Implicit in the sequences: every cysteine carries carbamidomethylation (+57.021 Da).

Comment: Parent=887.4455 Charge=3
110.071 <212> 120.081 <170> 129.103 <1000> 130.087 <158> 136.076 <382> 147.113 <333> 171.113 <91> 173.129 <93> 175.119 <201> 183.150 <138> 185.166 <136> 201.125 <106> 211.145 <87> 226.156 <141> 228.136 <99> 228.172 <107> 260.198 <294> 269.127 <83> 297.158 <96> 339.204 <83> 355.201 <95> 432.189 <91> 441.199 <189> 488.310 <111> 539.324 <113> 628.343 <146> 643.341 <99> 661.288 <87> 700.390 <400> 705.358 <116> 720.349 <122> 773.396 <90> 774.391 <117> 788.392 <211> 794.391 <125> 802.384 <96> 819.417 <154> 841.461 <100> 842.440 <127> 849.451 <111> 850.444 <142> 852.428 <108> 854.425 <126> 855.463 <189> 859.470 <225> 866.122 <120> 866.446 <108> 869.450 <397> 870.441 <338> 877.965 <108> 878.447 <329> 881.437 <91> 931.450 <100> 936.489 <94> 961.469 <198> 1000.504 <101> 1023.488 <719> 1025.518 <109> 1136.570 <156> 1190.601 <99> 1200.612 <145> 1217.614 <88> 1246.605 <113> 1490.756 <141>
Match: VKGDM(+15.99)DVSLPKVEGDM(+15.99)QVPDLDIK [90%]
Calculated mass: 2659.3085 Da
Error: +2.3 ppm
Intensity explained: 32%
Cleavages seen: 10 of 23
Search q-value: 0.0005
Measured neutral mass: 2659.315 Da
Order not fixed by the main ion series: G3-L9, P10-V12, G14-Q17, P19-D20, L21-D22
Annotation: 129.10 = y1-H2O | 130.09 = y1-NH3 | 147.11 = y1 | 211.15 = b2-NH3 | 228.17 = b2 | 260.20 = y2 | 441.20 = int PDLD | 488.31 = y4 | 643.34 = b12++ | 700.39 = y6 | 850.44 = y15++ | 854.43 = y23+++ | 881.44 = precursor-H2O+++ | 931.45 = b17++ | 961.47 = b9 | 1246.61 = y11

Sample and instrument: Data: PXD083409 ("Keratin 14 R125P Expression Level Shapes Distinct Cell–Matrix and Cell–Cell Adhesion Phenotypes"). In terms of species, the sample is from Homo sapiens. Conditions of this sample: material: integrin adhesion complexes from keratinocytes; time: 72 h culture; extract: DTBP-crosslinked integrin adhesion complex isolation, in-gel trypsin digestion. Enzyme: trypsin. MS instrument: Q Exactive HF.